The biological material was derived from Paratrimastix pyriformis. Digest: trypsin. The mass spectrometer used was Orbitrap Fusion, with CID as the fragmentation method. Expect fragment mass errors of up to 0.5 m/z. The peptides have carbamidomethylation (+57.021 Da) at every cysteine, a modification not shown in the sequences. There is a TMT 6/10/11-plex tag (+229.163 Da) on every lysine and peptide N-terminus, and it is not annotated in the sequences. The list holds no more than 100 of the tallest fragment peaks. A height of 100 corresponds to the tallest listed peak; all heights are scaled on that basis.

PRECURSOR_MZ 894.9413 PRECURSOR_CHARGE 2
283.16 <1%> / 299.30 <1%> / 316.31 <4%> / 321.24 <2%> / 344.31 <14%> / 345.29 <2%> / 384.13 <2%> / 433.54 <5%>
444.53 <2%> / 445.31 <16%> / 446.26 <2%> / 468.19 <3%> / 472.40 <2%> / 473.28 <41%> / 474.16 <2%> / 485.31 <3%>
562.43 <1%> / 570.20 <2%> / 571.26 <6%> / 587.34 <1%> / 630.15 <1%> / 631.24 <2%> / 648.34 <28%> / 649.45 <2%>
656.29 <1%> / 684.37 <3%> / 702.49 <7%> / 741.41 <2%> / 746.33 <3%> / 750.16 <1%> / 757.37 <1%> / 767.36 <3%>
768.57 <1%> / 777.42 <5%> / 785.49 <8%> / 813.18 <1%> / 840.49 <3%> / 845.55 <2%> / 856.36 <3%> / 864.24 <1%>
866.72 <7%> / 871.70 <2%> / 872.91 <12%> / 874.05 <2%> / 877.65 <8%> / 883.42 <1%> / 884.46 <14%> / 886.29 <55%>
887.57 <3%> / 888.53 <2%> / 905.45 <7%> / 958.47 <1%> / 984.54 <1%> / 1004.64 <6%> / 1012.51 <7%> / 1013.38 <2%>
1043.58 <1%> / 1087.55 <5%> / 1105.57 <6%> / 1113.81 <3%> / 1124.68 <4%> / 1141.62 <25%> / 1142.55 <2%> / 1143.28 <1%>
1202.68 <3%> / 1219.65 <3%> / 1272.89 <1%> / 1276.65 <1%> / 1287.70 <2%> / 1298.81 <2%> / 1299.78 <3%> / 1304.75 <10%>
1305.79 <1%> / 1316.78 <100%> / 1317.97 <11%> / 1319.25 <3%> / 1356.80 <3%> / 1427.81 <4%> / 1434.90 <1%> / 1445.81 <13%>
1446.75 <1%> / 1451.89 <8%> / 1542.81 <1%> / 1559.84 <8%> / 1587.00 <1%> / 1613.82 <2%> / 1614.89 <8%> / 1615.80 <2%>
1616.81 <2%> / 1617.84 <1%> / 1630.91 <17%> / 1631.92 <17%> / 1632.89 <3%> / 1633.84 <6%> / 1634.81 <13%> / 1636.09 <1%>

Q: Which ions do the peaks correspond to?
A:
mz,ion
485.31,y3 +FYR
648.34,y4 +Y
777.42,y5 +E
905.45,y6 +Q
1004.64,y7 +V
1105.57,y8 +T
1219.65,y9 +N
1316.78,y10 +P
1445.81,y11 +E
344.31,b1 +N
473.28,b2 +E
684.37,b4 +PN
785.49,b5 +T
884.46,b6 +V
1012.51,b7 +Q
1141.62,b8 +E
1304.75,b9 +Y
1451.89,b10 +F
1614.89,b11 +Y
321.24,y2-NH3
468.19,y3-NH3
631.24,y4-NH3
887.57,y6-H2O
1087.55,y8-H2O
1202.68,y9-NH3
1298.81,y10-H2O
1299.78,y10-NH3
1427.81,y11-H2O
767.36,b5-H2O
866.72,b6-H2O
1124.68,b8-NH3
316.31,a1
445.31,a2
886.29,prec-H2O^2
474.16,b2 13C
649.45,y4 13C
1013.38,b7 13C
1142.55,b8 13C
1305.79,b9 13C
1317.97,y10 13C
1446.75,y11 13C
1615.80,b11 13C

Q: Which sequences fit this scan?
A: NEPNTVQEYFYR, 99%

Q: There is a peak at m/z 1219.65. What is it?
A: Identity of m/z 1219.65: y9 - the last 9 residues (NTVQEYFYR), charge 1+.

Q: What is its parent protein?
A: Uncharacterized protein (PAPYR_7481, A0ABQ8UD55), residues 36 to 47.